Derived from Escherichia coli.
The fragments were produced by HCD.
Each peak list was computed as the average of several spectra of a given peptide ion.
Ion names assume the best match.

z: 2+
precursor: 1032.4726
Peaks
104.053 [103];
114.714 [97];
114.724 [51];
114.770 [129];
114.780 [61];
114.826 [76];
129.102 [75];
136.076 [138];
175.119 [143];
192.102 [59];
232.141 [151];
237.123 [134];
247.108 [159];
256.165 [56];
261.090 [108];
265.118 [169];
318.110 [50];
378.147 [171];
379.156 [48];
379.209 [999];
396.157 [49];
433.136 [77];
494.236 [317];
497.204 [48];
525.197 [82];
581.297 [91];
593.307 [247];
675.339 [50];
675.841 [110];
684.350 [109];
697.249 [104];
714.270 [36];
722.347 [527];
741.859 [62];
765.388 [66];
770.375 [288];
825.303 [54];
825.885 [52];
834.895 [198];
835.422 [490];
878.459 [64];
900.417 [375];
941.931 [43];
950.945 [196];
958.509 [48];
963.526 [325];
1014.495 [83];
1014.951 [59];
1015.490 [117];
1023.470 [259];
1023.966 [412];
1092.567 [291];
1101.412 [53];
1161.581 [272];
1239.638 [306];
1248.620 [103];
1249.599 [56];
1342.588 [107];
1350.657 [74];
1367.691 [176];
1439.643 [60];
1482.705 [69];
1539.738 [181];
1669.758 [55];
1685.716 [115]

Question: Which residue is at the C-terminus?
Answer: Arginine [R].

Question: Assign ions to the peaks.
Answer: 104.053 imm M; 136.076 imm Y; 175.119 y1; 232.141 y2; 237.123 a2; 247.108 b2-H2O; 261.090 internal ME; 265.118 b2; 318.110 internal MEG; 378.147 b3-H2O; 379.156 b3-H2O iso1; 379.209 y3; 396.157 b3; 433.136 internal MEGD; 494.236 y4; 497.204 a4; 525.197 b4; 593.307 y5; 675.339 y11-H2O(2+); 675.841 y11-NH3(2+); 684.350 y11(2+); 697.249 b6; 722.347 y6; 741.859 y12(2+); 770.375 y13(2+); 825.303 b7; 825.885 y14-H2O(2+); 834.895 y14(2+); 835.422 y7; 900.417 y15(2+); 941.931 y16-H2O(2+); 950.945 y16(2+); 963.526 y8; 1023.470 prec-H2O(2+); 1023.966 prec-NH3(2+); 1092.567 y9; 1101.412 b9; 1239.638 y10; 1342.588 b11; 1350.657 y11-NH3; 1367.691 y11; 1482.705 y12; 1539.738 y13; 1685.716 b14

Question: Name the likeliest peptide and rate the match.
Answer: YTMEGDQFEKIEVDFGR
How sure: 99%